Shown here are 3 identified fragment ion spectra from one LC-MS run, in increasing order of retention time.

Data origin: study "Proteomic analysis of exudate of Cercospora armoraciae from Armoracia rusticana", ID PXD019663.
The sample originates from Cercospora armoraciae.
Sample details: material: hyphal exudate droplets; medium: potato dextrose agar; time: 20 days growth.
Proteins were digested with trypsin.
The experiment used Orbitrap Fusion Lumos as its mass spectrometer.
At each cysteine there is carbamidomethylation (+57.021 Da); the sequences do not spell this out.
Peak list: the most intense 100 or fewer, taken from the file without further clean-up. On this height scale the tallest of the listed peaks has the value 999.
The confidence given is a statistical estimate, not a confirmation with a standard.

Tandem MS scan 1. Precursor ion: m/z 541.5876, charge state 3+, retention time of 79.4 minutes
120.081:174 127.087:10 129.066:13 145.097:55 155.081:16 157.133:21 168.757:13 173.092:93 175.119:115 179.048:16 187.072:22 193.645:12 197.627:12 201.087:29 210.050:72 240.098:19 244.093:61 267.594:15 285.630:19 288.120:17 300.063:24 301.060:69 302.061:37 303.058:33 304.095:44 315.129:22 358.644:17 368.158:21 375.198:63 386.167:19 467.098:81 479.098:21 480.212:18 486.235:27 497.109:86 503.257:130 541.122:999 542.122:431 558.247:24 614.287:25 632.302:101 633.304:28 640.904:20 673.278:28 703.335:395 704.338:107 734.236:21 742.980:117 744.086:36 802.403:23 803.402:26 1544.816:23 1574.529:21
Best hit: TADQAADFVAEQAER selected as M+1
Conf.: 0.99
Peaks accounted for:
immonium F: 120.081
a2: 145.097
b2-H2O: 155.081
b2: 173.092
y1: 175.119
internal AD: 187.072
internal AE: 201.087
internal DQ: 244.093
b3: 288.120
internal ADQ: 315.129
y3: 375.198
internal ADQA: 386.167
y4-NH3: 486.235
y4: 503.257
b6: 558.247
y5-H2O: 614.287
y5: 632.302
y5 isotope: 633.304
b7: 673.278
y6: 703.335
y6 isotope: 704.338
y7: 802.403
y7 isotope: 803.402

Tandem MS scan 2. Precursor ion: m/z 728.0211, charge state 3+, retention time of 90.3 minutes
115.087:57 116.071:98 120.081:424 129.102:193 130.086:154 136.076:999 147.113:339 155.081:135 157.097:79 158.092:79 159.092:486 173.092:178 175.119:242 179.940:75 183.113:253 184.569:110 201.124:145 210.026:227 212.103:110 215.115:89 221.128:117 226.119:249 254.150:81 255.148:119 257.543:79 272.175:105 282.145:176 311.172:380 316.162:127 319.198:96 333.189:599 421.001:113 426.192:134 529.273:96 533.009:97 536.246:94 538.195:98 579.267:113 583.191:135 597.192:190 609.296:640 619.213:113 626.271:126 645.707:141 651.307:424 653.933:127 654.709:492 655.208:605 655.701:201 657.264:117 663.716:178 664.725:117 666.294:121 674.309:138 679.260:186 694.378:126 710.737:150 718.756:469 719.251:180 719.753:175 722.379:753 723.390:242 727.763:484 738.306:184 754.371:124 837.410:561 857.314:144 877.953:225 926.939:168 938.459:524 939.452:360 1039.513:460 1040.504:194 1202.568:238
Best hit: VTQPPSSGPQYTTDLFEGTR selected as M+1
Conf.: 0.99
Peaks accounted for:
immonium F: 120.081
immonium Y: 136.076
internal GP: 155.081
y1-NH3: 158.092
y1: 175.119
b2-H2O: 183.113
b2: 201.124
internal QP: 226.119
internal PPS: 282.145
b3-H2O: 311.172
y3-NH3: 316.162
y3: 333.189
y5: 609.296
y6: 722.379
b8: 754.371
y7: 837.410
y17^2+: 926.939
y8: 938.459
y9: 1039.513
y10: 1202.568

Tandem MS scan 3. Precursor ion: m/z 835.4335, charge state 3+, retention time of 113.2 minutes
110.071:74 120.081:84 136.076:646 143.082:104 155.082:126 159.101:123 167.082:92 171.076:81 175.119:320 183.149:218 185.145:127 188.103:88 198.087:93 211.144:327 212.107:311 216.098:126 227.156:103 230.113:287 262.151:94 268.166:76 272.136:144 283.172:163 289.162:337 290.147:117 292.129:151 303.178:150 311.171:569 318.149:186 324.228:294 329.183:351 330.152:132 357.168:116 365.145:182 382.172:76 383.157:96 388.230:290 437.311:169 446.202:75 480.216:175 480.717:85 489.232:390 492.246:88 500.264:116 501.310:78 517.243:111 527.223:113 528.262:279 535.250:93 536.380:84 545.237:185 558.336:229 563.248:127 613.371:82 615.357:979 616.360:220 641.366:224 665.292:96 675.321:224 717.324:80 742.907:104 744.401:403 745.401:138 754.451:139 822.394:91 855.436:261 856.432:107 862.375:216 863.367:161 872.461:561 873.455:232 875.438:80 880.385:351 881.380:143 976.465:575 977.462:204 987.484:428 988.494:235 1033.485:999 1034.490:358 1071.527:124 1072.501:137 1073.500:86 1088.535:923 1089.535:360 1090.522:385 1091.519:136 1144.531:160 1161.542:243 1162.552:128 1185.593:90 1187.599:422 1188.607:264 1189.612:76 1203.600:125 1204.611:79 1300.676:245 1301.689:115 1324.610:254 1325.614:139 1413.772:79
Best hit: QSPSYPGYPLLLVTDQEGGIVNR selected as M+1
Conf.: 0.99
Peaks accounted for:
immonium Y: 136.076
internal PG: 155.082
y1: 175.119
internal PL-CO: 183.149
a2: 188.103
b2-H2O: 198.087
internal PL: 211.144
b2: 216.098
y2-NH3: 272.136
y2: 289.162
internal PLL: 324.228
b4-H2O: 382.172
b4-NH3: 383.157
y3: 388.230
internal PLLL: 437.311
y4: 501.310
a5: 535.250
internal PLLLV: 536.380
b5-H2O: 545.237
y5: 558.336
b5: 563.248
y6: 615.357
y6 isotope: 616.360
internal PGYPLL: 641.366
internal PSYPGY: 665.292
b7: 717.324
y7: 744.401
y7 isotope: 745.401
y8-NH3: 855.436
y8-NH3 isotope: 856.432
b8-H2O: 862.375
y8: 872.461
b8: 880.385
b8 isotope: 881.380
y9: 987.484
y9 isotope: 988.494
b10-H2O: 1072.501
b10-H2O isotope: 1073.500
y10: 1088.535
y10 isotope: 1089.535
b10: 1090.522
b10 isotope: 1091.519
b11-H2O: 1185.593
y11: 1187.599
y11 isotope: 1188.607
y11 2nd isotope: 1189.612
b11: 1203.600
b11 isotope: 1204.611
y12: 1300.676
y12 isotope: 1301.689
y13: 1413.772